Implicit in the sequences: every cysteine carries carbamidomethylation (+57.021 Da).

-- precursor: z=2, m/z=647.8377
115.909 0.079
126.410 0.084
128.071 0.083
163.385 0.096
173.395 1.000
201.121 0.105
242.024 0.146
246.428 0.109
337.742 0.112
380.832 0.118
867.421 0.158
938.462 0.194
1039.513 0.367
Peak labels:
867.42  y8
938.46  y9 +A
1039.51  y10 +T
Candidate sequences:
1. GVVTATNTMTATK 0.90
Modifications: none
Calculated mass: 1293.6599 Da
Precursor mass error: +0.8 ppm
Explained intensity: 27%
Measured neutral mass: 1293.661 Da
Stretches of unproven order: G1-V3, T6-K13

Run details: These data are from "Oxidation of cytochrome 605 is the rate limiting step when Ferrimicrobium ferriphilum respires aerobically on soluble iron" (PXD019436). Species sampled: Ferrimicrobium acidiphilum DSM 19497. Proteins were cut into peptides with trypsin. The measurements used Orbitrap Fusion as the mass spectrometer and HCD for fragmentation.